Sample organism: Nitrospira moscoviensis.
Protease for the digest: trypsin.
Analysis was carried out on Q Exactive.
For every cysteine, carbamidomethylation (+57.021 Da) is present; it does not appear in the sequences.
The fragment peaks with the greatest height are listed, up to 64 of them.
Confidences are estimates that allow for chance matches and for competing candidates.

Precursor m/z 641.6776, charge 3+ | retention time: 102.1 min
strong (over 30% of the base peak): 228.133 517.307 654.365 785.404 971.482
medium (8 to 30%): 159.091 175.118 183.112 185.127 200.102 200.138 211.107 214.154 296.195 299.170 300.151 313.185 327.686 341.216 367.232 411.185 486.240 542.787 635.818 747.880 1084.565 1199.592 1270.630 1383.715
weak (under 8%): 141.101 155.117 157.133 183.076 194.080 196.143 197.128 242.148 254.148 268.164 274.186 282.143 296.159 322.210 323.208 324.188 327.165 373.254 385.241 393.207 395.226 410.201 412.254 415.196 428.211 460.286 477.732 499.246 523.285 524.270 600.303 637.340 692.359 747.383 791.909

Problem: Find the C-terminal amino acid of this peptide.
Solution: The residue is arginine (R).

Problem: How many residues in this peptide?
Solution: Residues: 17.

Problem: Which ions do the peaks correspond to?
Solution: 157.133 = internal LA-CO, 159.091 = Imm-W, 175.118 = y(1), 185.127 = internal LA, 200.102 = internal AQ, 200.138 = a(2), 211.107 = b(2)-NH3, 214.154 = internal QI-CO, 228.133 = b(2), 242.148 = internal QI, 274.186 = y(2), 299.170 = internal NLA, 300.151 = internal IAD, 313.185 = internal LAQ, 323.208 = b(3)-H2O, 324.188 = b(3)-NH3, 327.686 = y(6)²⁺, 341.216 = b(3), 373.254 = y(3), 393.207 = y(7)²⁺, 395.226 = b(4)-NH3, 412.254 = b(4), 415.196 = internal DLW, 428.211 = internal QIAD, 460.286 = y(4), 477.732 = y(8)-NH3²⁺, 486.240 = y(8)²⁺, 517.307 = y(5), 523.285 = b(5)-NH3, 542.787 = y(9)²⁺, 600.303 = y(10)²⁺, 635.818 = y(11)²⁺, 637.340 = y(6)-NH3, 654.365 = y(6), 692.359 = y(12)²⁺, 747.383 = y(13)-H2O²⁺, 747.880 = y(13)-NH3²⁺, 785.404 = y(7), 791.909 = y(14)²⁺, 971.482 = y(8), 1084.565 = y(9), 1199.592 = y(10), 1270.630 = y(11), 1383.715 = y(12)

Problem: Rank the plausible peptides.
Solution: LNLAQIADLWMHGSVVR [99%]

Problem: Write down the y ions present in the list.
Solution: y1, y2, y3, y4, y5, y6, y7, y8, y9, y10, y11, y12 and y14.

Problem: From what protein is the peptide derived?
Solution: 6-phosphogluconate dehydrogenase (Decarboxylating) (gnd, A0A0K2GAZ1), residues 199 to 215.